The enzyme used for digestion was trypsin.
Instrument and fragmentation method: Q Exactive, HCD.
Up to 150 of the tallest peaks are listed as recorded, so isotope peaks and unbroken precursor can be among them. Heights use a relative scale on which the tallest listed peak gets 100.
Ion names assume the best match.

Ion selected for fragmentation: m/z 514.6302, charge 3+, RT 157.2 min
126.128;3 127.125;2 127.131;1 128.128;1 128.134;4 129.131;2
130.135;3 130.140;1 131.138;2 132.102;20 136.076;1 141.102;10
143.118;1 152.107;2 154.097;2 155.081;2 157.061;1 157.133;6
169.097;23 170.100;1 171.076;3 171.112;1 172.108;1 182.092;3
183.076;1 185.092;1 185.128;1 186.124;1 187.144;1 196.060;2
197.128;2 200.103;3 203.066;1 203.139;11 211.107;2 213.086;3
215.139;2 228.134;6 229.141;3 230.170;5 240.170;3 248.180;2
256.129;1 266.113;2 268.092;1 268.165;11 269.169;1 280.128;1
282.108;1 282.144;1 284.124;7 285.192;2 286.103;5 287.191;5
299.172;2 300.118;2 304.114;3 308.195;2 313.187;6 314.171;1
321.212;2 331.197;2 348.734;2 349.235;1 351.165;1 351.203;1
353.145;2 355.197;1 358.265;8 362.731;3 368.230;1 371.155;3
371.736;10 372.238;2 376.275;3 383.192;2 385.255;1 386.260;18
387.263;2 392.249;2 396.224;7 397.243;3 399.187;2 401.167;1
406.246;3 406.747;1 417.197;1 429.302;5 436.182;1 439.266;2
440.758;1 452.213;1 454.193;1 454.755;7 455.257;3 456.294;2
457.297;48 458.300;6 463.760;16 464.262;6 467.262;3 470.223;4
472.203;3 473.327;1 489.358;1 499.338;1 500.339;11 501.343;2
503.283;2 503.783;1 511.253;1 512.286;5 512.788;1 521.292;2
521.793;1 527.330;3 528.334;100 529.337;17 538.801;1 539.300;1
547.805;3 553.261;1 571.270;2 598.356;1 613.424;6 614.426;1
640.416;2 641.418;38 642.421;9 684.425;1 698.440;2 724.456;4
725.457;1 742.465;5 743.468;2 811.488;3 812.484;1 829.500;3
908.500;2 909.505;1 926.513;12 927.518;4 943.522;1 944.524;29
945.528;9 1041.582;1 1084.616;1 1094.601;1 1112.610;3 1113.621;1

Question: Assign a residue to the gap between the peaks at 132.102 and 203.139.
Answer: The match is alanine (A): gap 71.037, residue mass 71.037.

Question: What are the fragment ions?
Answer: 132.102 (y(1) +I) | 203.139 (y(2) +A) | 331.197 (y(3) +Q) | 598.356 (y(6) +PAV) | 287.191 (b(1) +(tmt)-G) | 386.260 (b(2) +V) | 457.297 (b(3) +A) | 528.334 (b(4) +A) | 641.418 (b(5) +L) | 742.465 (b(6) +T) | 829.500 (b(7) +S) | 944.524 (b(8) +D) | 1041.582 (b(9) +P) | 1112.610 (b(10) +A) | 185.128 (y(2)-H2O) | 313.187 (y(3)-H2O) | 314.171 (y(3)-NH3) | 724.456 (b(6)-H2O) | 811.488 (b(7)-H2O) | 926.513 (b(8)-H2O) | 1094.601 (b(10)-H2O) | 358.265 (a(2)) | 429.302 (a(3)) | 500.339 (a(4)) | 613.424 (a(5)) | 1084.616 (a(10)) | 141.102 (int(PA-CO)) | 143.118 (int(VA-CO)) | 169.097 (int(PA)) | 171.112 (int(VA)) | 172.108 (int(QA-CO)) | 185.092 (int(DP-CO)) | 187.144 (int(LT-CO)) | 197.128 (int(LT-H2O)) | 200.103 (int(QA)) | 203.066 (int(SD)) | 213.086 (int(DP)) | 215.139 (int(LT)) | 228.134 (int(VQ)) | 268.165 (int(PAV)) | 282.108 (int(SDP-H2O)) | 284.124 (int(DPA)) | 286.103 (int(TSD-H2O)) | 299.172 (int(AVQ)) | 300.118 (int(SDP)) | 304.114 (int(TSD)) | 371.155 (int(SDPA)) | 383.192 (int(DPAV)) | 396.224 (int(PAVQ)) | 401.167 (int(TSDP)) | 417.197 (int(LTSD)) | 467.262 (int(PAVQA)) | 230.170 (cleaved tag) | 126.128 (tag reporter) | 127.125 (tag reporter) | 127.131 (tag reporter) | 128.128 (tag reporter) | 128.134 (tag reporter) | 129.131 (tag reporter) | 130.135 (tag reporter) | 130.140 (tag reporter) | 131.138 (tag reporter) | 170.100 (int(PA) isotope) | 269.169 (int(PAV) isotope) | 387.263 (b(2) isotope) | 458.300 (b(3) isotope) | 501.343 (a(4) isotope) | 529.337 (b(4) isotope) | 614.426 (a(5) isotope) | 642.421 (b(5) isotope) | 725.457 (b(6)-H2O isotope) | 743.468 (b(6) isotope) | 812.484 (b(7)-H2O isotope) | 927.518 (b(8)-H2O isotope) | 945.528 (b(8) isotope) | 1113.621 (b(10) isotope)

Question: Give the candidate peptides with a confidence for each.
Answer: (tmt)-GVAALTSDPAVQAI [almost certain]

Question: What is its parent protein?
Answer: Talin-1 (TLN1, Q9Y490), residues 1137 to 1150.

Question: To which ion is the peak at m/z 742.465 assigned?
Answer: The peak at m/z 742.465 is assigned to b(6), which represents the first 6 residues (GVAALT), charge 1+.